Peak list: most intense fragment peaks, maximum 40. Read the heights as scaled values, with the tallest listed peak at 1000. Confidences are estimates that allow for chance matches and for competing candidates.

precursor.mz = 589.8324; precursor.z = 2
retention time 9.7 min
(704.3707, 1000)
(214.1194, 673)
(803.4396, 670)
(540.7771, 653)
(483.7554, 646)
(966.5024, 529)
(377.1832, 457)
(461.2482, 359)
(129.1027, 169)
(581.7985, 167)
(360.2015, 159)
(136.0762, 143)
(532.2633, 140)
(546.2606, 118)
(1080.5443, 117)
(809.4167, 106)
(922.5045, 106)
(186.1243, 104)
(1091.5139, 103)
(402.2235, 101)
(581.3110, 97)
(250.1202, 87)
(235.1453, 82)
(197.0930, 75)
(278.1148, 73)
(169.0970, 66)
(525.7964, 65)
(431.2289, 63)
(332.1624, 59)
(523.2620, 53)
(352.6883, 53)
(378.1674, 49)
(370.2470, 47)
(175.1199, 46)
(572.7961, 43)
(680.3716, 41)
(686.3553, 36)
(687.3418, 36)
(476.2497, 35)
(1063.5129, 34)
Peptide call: AGKIEYRVDK (90%)
Modifications: none
Elemental formula: C52H87N15O16
Theoretical neutral mass: 1177.6455 Da
Observed mass: 1177.650 Da
Annotation: 129.1027 is y(1)-H2O; 136.0762 is immonium Y; 370.2470 is b(4); 525.7964 is y(8)^2; 581.3110 is precursor-NH3^2; 680.3716 is y(5); 809.4167 is y(6); 922.5045 is y(7)

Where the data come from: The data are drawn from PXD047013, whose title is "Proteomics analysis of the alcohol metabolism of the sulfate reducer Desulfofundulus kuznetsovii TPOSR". The sample was sourced from Desulfofundulus sp. TPOSR. Recorded for this sample: strain: TPOSR (DSM 110707); genome: GCF_011393055.1; material: cells; treatment: lactate (20 mM) as electron donor; time: mid-exponential phase. Protein cleavage by trypsin. Peptides were fragmented with HCD and the spectra were recorded on Orbitrap Exploris 480.